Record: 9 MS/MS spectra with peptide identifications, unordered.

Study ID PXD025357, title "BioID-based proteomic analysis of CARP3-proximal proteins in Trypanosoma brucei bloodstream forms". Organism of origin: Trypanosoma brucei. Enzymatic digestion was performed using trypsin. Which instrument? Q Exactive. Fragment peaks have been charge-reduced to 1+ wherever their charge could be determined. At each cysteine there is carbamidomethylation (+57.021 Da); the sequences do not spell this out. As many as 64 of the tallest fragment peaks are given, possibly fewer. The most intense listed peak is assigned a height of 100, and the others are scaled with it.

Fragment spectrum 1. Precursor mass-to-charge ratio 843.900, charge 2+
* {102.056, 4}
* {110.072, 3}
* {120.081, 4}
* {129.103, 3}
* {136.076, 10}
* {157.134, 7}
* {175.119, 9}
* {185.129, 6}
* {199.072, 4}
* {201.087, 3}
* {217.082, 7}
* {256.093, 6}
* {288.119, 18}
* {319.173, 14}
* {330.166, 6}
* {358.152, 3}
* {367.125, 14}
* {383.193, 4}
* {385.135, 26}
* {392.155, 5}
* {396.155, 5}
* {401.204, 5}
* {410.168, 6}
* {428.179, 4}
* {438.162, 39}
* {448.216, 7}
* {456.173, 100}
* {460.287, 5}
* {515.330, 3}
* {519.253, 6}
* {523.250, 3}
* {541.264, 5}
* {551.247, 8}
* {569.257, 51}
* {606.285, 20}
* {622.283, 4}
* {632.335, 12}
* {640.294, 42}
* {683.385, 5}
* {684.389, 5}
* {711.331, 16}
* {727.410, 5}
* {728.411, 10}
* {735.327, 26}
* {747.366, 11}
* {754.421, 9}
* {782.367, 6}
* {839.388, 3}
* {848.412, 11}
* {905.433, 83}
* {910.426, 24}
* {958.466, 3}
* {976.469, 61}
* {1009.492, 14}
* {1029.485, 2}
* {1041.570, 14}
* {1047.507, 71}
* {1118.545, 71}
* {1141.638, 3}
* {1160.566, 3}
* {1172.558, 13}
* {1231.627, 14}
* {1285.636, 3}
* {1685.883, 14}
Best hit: [-17.0265]-QGSEALAAAGIESAEGSR 0.99
Elemental formula: C68H111N21O29; Bond coverage: 14 of 17; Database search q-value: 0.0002; From protein: Golgi/lysosome glycoprotein 1 (Tb08.26N11.310, Q581Z5); Stretches of unproven order: Q1-S3, G16-S17
Peak labels: 175.119 y1+; 319.173 y3+; 448.216 y4+; 519.253 y5+; 606.285 y6+; 735.327 y7+; 848.412 y8+; 905.433 y9+; 976.469 y10+; 1047.507 y11+; 1118.545 y12+; 1231.627 y13+; 256.093 b3+; 385.135 b4+; 456.173 b5+; 569.257 b6+; 640.294 b7+; 711.331 b8+; 782.367 b9+; 839.388 b10+; 958.466 y10-H2O+; 1285.636 y14-NH3+; 367.125 b4-H2O+; 438.162 b5-H2O+; 551.247 b6-H2O+; 622.283 b7-H2O+; 428.179 a5+; 541.264 a6+; 157.134 internal-AL-CO; 185.129 internal-AL; 199.072 internal-SE-H2O; 201.087 internal-EA; 217.082 internal-SE; 288.119 internal-SEA; 330.166 internal-IES; 401.204 internal-SEAL; 102.056 Imm-E

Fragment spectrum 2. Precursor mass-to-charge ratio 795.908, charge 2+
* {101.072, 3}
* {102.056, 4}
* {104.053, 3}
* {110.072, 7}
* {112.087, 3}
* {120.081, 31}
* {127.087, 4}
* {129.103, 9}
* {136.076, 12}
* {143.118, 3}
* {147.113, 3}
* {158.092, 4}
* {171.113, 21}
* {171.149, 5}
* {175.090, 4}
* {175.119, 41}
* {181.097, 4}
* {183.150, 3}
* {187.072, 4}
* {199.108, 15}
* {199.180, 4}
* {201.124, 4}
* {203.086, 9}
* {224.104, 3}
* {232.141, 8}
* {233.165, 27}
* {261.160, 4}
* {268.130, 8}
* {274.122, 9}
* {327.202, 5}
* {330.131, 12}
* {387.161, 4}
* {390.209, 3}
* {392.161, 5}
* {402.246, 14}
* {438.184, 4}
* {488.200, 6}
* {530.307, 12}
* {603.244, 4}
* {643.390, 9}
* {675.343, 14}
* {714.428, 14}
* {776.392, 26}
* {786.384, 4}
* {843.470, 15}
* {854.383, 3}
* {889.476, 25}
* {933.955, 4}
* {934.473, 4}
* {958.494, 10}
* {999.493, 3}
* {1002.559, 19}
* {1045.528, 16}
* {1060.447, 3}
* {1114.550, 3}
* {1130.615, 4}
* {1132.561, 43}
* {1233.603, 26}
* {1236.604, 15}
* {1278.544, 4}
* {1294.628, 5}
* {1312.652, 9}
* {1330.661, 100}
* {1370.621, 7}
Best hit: FIPTSSDEALQGLGR 0.99
Elemental formula: C69H111N19O24; Bond coverage: 12 of 14; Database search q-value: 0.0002; From protein: Guanine deaminase (Tb05.26C7.180, Q57X48); Stretches of unproven order: F1-I2, G12-L13
Peak labels: 175.119 y1+; 232.141 y2+; 402.246 y4+; 530.307 y5+; 643.390 y6+; 714.428 y7+; 843.470 y8+; 958.494 y9+; 1045.528 y10+; 1132.561 y11+; 1233.603 y12+; 1330.661 y13+; 261.160 b2+; 158.092 y1-NH3+; 1114.550 y11-H2O+; 1312.652 y13-H2O+; 233.165 a2+; 143.118 internal-GL-CO; 171.113 internal-GL; 181.097 internal-PT-H2O; 199.108 internal-PT; 488.200 internal-PTSSD; 101.072 Imm-Q; 102.056 Imm-E; 112.087 Imm-R-NH3; 120.081 Imm-F

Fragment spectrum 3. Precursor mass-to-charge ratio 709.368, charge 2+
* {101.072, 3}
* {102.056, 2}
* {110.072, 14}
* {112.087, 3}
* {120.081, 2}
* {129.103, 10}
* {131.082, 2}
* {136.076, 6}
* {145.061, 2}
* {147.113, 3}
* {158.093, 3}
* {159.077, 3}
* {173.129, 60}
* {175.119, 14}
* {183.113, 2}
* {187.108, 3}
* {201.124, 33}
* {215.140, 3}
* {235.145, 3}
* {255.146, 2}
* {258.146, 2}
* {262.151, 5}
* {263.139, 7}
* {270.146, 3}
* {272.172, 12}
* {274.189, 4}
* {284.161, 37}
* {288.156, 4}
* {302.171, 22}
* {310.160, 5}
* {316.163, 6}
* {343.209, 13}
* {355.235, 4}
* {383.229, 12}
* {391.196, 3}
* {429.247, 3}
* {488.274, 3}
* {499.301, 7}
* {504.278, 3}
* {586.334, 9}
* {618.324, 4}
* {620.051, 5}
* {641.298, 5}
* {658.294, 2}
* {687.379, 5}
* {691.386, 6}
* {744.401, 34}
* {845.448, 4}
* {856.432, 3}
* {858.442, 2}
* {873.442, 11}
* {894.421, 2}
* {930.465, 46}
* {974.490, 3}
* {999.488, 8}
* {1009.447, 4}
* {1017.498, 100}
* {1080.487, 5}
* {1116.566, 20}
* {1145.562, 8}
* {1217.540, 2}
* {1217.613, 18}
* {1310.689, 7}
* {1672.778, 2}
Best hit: SITVSGEGTSGVAPR 0.99
Elemental formula: C58H100N18O23; Bond coverage: 12 of 14; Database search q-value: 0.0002; From protein: Kinesin, putative (Tb11.02.0090, Q386R1); Stretches of unproven order: S1-I2, G11-V12
Peak labels: 175.119 y1+; 272.172 y2+; 343.209 y3+; 499.301 y5+; 586.334 y6+; 687.379 y7+; 744.401 y8+; 873.442 y9+; 930.465 y10+; 1017.498 y11+; 1116.566 y12+; 1217.613 y13+; 201.124 b2+; 302.171 b3+; 488.274 b5+; 158.093 y1-NH3+; 255.146 y2-NH3+; 999.488 y11-H2O+; 183.113 b2-H2O+; 284.161 b3-H2O+; 383.229 b4-H2O+; 173.129 a2+; 131.082 internal-GT-CO; 145.061 internal-SG; 159.077 internal-GT; 187.108 internal-VS; 215.140 internal-IT; 270.146 internal-TVS-H2O; 288.156 internal-TVS; 102.056 Imm-E; 112.087 Imm-R-NH3

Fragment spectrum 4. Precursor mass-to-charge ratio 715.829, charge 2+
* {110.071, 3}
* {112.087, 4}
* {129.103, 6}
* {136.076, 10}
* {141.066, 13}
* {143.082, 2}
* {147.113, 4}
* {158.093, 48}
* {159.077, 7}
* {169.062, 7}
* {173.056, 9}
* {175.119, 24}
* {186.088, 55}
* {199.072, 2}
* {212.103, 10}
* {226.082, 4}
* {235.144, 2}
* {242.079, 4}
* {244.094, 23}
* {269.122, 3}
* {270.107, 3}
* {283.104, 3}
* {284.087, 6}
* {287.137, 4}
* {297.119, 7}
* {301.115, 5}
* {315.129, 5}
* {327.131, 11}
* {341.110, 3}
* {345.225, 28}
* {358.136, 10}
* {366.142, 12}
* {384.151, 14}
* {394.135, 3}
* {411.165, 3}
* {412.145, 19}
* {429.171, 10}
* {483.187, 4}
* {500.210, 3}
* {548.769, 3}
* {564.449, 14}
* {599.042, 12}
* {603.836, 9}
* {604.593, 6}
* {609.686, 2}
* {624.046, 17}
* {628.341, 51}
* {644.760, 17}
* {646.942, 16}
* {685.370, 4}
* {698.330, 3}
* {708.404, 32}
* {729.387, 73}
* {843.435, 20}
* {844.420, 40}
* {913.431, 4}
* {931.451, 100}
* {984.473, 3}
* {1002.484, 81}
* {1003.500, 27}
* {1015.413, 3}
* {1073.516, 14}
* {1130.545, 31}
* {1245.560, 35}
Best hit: NADGAASDTPADAVR 0.99
Elemental formula: C56H91N19O25; Bond coverage: 10 of 14; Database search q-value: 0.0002; From protein: UDP-N-acetylglucosamine diphosphorylase (Tb11.02.0120, Q386Q8); Stretches of unproven order: N1-A2, P10-D12, A13-V14
Peak labels: 175.119 y1+; 345.225 y3+; 628.341 y6+; 729.387 y7+; 844.420 y8+; 931.451 y9+; 1002.484 y10+; 1073.516 y11+; 1130.545 y12+; 1245.560 y13+; 186.088 b2+; 301.115 b3+; 358.136 b4+; 429.171 b5+; 500.210 b6+; 913.431 y9-H2O+; 984.473 y10-H2O+; 169.062 b2-NH3+; 283.104 b3-H2O+; 284.087 b3-NH3+; 341.110 b4-NH3+; 411.165 b5-H2O+; 412.145 b5-NH3+; 483.187 b6-NH3+; 158.093 a2+; 141.066 internal-AS-H2O; 143.082 internal-AA; 159.077 internal-AS; 173.056 internal-DG; 244.094 internal-ADG; 287.137 internal-GAAS; 315.129 internal-ADGA; 112.087 Imm-R-NH3

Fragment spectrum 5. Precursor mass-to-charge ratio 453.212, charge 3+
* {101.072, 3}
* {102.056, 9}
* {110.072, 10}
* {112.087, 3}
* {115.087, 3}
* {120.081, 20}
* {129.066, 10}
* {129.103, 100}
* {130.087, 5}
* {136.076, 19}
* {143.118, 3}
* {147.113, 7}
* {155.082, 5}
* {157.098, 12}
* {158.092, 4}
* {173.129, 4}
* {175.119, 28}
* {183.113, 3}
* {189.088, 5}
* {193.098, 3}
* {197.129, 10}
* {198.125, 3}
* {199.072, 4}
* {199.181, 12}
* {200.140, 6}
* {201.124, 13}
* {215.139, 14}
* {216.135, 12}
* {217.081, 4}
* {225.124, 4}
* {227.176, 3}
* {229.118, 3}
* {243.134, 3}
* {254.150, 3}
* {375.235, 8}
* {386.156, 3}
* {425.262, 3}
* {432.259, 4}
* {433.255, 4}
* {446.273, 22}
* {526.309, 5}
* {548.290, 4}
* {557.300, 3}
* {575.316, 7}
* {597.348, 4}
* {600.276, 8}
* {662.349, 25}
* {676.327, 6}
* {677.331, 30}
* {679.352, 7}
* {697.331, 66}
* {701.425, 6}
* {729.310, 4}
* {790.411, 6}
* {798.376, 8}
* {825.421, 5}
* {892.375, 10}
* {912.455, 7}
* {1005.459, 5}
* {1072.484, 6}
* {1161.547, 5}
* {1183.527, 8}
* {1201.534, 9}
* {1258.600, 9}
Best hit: GVECSKPFYDR 0.99
Elemental formula: C59H88N16O19S; Bond coverage: 7 of 10; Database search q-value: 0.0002; From protein: Uncharacterized protein (Tb03.3K10.370, Q57V56); Stretches of unproven order: G1-V2, F8-D10
Peak labels: 175.119 y1+; 600.276 y4+; 697.331 y5+; 825.421 y6+; 912.455 y7+; 1072.484 y8+; 1201.534 y9+; 157.098 b2+; 1183.527 b10+; 158.092 y1-NH3+; 129.103 a2+; 198.125 internal-SK-H2O; 201.124 internal-VE-CO; 216.135 internal-SK; 229.118 internal-VE; 102.056 Imm-E; 112.087 Imm-R-NH3; 120.081 Imm-F; 136.076 Imm-Y

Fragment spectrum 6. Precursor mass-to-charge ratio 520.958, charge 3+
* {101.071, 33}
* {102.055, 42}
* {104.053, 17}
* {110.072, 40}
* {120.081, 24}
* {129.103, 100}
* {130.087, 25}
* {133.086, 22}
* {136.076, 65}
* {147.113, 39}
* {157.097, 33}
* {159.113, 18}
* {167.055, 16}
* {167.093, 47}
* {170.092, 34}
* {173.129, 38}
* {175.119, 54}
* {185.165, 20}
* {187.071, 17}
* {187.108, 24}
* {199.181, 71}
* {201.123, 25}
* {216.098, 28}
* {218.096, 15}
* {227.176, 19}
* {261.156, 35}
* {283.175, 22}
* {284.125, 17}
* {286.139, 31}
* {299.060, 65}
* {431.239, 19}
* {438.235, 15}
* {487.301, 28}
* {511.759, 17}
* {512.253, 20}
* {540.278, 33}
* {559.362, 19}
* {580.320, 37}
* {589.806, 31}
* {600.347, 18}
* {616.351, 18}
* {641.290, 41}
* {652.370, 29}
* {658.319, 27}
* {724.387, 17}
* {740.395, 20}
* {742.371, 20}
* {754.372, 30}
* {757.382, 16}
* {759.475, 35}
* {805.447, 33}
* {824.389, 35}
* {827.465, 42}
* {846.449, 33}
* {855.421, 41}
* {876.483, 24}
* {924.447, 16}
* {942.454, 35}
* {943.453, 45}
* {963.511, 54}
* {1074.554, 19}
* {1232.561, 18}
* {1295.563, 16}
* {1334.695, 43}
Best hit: ILGVSQSASQSDIKK 0.99
Elemental formula: C66H117N19O24; Bond coverage: 7 of 14; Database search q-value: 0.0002; From protein: Chaperone protein DNAJ, putative (Tb09.211.3680, Q38DE1); Stretches of unproven order: G3-V4, S5-Q6, S9-K14
Peak labels: 147.113 y1+; 805.447 y7+; 876.483 y8+; 963.511 y9+; 589.806 y11++; 1334.695 y13+; 724.387 y14++; 227.176 b2+; 129.103 y1-H2O+; 130.087 y1-NH3+; 1074.554 y10-NH3+; 199.181 a2+; 101.071 Imm-Q

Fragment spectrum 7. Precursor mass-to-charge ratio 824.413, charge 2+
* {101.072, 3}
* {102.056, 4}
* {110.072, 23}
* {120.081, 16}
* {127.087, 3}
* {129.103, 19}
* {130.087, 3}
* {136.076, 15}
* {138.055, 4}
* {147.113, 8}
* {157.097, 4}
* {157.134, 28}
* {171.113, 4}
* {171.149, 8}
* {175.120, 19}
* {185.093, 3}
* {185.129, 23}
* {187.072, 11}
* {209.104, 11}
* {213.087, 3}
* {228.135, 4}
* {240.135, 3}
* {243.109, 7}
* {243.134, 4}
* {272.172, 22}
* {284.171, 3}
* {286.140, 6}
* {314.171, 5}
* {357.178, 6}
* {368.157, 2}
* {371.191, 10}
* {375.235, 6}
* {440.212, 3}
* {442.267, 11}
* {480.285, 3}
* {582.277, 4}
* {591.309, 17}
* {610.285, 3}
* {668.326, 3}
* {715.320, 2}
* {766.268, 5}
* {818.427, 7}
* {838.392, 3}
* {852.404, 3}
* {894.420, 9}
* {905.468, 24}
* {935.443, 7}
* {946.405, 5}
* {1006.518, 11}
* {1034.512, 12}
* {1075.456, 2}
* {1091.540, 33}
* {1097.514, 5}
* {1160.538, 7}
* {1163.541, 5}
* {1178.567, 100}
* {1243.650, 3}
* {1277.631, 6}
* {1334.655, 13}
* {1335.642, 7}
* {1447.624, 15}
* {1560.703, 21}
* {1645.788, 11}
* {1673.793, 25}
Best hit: ALEGVSGESNISESLR 0.99
Elemental formula: C67H114N20O28; Bond coverage: 10 of 15; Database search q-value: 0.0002; From protein: Uncharacterized protein (1F7.280, Q586C7); Stretches of unproven order: A1-L2, S9-I11, S12-E13, S14-L15
Peak labels: 175.120 y1+; 375.235 y3+; 591.309 y5+; 905.468 y8+; 1034.512 y9+; 1091.540 y10+; 1178.567 y11+; 1277.631 y12+; 1334.655 y13+; 185.129 b2+; 314.171 b3+; 371.191 b4+; 157.134 a2+; 129.103 internal-GV-CO; 157.097 internal-GV; 187.072 internal-EG; 228.135 internal-NI; 243.134 internal-LE; 286.140 internal-EGV; 102.056 Imm-E

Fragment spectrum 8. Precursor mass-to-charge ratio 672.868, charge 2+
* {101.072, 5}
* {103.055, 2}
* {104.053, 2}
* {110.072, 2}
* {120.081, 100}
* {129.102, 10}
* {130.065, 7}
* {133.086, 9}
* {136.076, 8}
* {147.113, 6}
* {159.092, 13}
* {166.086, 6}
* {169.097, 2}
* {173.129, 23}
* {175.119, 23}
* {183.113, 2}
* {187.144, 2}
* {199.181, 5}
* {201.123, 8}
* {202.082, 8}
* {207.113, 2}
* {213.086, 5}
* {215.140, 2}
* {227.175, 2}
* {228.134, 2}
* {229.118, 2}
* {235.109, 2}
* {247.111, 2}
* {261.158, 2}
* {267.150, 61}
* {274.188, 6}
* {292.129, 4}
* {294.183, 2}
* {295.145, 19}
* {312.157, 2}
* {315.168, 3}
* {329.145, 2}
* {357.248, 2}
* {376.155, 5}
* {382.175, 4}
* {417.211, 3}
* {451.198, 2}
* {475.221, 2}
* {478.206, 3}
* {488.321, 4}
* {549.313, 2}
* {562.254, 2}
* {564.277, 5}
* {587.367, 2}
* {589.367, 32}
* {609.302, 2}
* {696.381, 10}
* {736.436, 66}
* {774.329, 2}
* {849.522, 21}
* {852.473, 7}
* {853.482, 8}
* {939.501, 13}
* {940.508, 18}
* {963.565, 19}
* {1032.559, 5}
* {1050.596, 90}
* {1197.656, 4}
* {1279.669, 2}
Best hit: FFSNLFTTLVR 0.99
Elemental formula: C65H97N15O16; Bond coverage: 9 of 10; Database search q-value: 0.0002; From protein: NOT1 (Tb10.70.6450, Q38C90); Stretches of unproven order: T8-L9
Peak labels: 175.119 y1+; 274.188 y2+; 488.321 y4+; 589.367 y5+; 736.436 y6+; 849.522 y7+; 963.565 y8+; 1050.596 y9+; 1197.656 y10+; 295.145 b2+; 382.175 b3+; 609.302 b5+; 478.206 b4-H2O+; 267.150 a2+; 187.144 internal-TL-CO; 202.082 internal-SN; 207.113 internal-FS-CO; 215.140 internal-TL; 228.134 internal-NL; 235.109 internal-FS; 261.158 internal-LF; 315.168 internal-SNL; 120.081 Imm-F

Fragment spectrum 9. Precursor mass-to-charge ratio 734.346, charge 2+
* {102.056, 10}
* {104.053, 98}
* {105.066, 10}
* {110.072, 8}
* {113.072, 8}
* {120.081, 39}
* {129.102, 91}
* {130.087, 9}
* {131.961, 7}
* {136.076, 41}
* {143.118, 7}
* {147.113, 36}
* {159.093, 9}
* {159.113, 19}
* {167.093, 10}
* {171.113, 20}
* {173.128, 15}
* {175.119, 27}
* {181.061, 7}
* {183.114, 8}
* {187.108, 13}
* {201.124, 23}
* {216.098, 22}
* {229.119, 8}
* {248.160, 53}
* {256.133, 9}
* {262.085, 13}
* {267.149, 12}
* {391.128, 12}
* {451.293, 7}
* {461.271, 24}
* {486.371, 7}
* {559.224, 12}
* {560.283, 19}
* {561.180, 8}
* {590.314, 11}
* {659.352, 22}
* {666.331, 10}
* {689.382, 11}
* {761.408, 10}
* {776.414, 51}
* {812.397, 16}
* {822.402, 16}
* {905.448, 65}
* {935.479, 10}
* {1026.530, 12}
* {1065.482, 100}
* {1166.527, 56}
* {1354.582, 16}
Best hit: IGMTCESVENVTK 0.99
Elemental formula: C59H102N16O23S2; Bond coverage: 10 of 12; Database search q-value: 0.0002; From protein: Uncharacterized protein (TB927.1.670, Q4GZG0); Stretches of unproven order: I1-G2, N10-V11
Peak labels: 147.113 y1+; 248.160 y2+; 461.271 y4+; 590.314 y5+; 689.382 y6+; 776.414 y7+; 905.448 y8+; 1065.482 y9+; 1166.527 y10+; 171.113 b2+; 129.102 y1-H2O+; 130.087 y1-NH3+; 143.118 a2+; 159.113 internal-SV-CO; 173.128 internal-VT-CO; 183.114 internal-VT-H2O; 187.108 internal-SV; 201.124 internal-VT; 229.119 internal-VE; 262.085 internal-TC; 391.128 internal-TCE; 102.056 Imm-E; 104.053 Imm-M